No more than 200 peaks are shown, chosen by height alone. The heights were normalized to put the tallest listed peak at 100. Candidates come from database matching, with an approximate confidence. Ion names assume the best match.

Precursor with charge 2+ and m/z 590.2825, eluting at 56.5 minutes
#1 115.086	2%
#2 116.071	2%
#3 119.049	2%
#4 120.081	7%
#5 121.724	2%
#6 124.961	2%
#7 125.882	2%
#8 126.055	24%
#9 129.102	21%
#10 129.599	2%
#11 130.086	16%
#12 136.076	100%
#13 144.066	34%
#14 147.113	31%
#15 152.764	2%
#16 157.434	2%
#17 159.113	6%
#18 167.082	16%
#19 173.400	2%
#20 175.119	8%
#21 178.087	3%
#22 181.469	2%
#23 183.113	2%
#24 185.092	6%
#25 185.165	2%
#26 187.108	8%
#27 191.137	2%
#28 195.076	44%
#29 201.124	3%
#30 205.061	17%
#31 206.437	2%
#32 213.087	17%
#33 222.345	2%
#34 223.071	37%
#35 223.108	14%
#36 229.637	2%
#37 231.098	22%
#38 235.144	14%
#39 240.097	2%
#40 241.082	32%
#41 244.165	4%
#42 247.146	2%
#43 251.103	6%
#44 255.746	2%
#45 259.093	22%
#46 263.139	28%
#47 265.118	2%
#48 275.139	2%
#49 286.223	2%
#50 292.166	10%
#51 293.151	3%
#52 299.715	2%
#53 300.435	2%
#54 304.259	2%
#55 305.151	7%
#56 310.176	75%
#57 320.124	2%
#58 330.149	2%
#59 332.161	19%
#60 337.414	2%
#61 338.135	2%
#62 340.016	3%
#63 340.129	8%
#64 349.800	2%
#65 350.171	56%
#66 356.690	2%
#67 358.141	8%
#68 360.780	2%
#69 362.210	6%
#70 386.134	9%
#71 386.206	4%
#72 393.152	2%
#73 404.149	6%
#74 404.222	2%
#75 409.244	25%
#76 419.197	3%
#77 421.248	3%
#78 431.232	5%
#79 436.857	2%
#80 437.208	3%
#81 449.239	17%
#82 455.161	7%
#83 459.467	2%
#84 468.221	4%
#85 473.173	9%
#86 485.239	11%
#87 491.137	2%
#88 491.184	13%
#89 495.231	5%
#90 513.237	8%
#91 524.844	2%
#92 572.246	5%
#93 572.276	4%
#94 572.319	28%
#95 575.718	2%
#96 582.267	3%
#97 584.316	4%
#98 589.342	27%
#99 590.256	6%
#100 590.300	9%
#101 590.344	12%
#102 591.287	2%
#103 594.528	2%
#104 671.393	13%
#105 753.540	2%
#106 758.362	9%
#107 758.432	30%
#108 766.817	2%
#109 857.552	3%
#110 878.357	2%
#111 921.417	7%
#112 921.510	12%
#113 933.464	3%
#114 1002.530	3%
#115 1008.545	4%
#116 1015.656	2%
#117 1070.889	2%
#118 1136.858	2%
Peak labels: 147.113 [y1+ +K]; 310.176 [y2+ +Y]; 409.244 [y3+ +V]; 259.093 [b2+ +[Acetyl]-ES]; 129.102 [y1-H2O+]; 130.086 [y1-NH3+]; 292.166 [y2-H2O+]; 293.151 [y2-NH3+]; 241.082 [b2-H2O+]; 404.149 [b3-H2O+]; 144.066 [a1+]; 231.098 [a2+]; 320.124 [int. SYS-H2O]; 332.161 [int. YSV-H2O]; 338.135 [int. SYS]; 350.171 [int. YSV]; 362.210 [int. VYV]; 449.239 [int. SVYV]; 513.237 [int. YSVY]; 136.076 [imm Y]
Candidate: [Acetyl]-ESYSVYVYK
ID confidence: secure
Monoisotopic mass: 1178.5496 Da
Precursor error: +0.8 ppm
Share of listed intensity explained: 44%
Residues whose order the peaks leave open: E1-S2, Y3-Y6

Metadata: Organism of origin: Homo sapiens. Digestion was done with trypsin. Fragmented by HCD.